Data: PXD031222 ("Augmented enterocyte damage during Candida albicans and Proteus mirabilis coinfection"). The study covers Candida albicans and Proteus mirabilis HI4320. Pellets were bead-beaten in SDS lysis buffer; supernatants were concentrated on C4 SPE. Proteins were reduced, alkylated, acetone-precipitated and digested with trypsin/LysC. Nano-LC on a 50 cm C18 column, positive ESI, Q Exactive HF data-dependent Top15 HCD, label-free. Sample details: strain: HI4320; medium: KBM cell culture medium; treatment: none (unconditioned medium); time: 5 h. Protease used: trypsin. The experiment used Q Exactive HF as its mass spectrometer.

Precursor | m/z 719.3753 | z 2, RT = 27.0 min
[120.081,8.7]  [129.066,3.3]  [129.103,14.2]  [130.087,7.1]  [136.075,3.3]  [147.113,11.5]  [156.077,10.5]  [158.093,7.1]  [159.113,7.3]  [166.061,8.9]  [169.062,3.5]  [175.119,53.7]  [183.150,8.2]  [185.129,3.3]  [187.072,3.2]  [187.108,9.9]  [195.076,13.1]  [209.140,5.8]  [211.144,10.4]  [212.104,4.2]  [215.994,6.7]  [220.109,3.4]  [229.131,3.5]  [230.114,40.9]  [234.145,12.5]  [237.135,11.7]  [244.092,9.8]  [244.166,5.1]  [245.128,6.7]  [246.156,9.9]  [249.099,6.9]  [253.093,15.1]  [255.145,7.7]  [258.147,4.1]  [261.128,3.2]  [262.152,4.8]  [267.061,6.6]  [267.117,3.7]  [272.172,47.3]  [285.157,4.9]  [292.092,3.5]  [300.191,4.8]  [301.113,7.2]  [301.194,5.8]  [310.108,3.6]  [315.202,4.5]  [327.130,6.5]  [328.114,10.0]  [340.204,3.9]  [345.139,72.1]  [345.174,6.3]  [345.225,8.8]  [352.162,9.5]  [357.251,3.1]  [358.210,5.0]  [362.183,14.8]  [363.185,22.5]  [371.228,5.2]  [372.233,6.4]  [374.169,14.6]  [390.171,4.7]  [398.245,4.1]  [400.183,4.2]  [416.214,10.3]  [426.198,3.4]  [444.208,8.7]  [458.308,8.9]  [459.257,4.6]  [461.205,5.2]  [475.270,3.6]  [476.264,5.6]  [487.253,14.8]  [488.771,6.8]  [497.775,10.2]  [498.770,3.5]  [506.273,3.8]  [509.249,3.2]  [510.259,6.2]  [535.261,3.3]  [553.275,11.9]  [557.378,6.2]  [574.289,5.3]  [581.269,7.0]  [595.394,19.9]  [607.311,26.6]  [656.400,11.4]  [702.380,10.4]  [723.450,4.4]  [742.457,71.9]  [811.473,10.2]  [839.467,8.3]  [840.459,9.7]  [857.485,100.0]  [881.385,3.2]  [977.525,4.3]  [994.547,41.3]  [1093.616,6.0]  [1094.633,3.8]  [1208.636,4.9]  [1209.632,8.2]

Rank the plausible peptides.
TQDVHN(+0.98)GQVIVAR, probability 99%

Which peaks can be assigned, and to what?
{"y1-NH3": 158.093, "y1": 175.119, "internal VH-CO": 209.140, "b2-H2O": 212.104, "y2-NH3": 229.131, "b2": 230.114, "internal VH": 237.135, "internal QD": 244.092, "y2": 246.156, "internal HN(+0.98)": 253.093, "internal GQV": 285.157, "internal N(+0.98)GQ": 301.113, "b3-H2O": 327.130, "b3-NH3": 328.114, "b3": 345.139, "y3": 345.225, "internal DVH": 352.162, "internal N(+0.98)GQV": 400.183, "a4": 416.214, "b4-H2O": 426.198, "b4": 444.208, "y4": 458.308, "y9²⁺": 497.775, "a5": 553.275, "y5": 557.378, "b5": 581.269, "y7": 742.457, "y8-NH3": 840.459, "y8": 857.485, "y9-NH3": 977.525, "y9": 994.547, "y10": 1093.616, "y11": 1208.636}

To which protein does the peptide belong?
LexA repressor (lexA, B4EYR3, Proteus mirabilis), residues 137 to 149.

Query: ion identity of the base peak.
m/z: 857.485 | Ion: y8 | Description: the last 8 residues (NGQVIVAR), charge 1+

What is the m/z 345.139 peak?
The peak at m/z 345.139 is assigned to b3, which represents the first 3 residues (TQD), charge 1+.

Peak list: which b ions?
b2, b3, b4 and b5.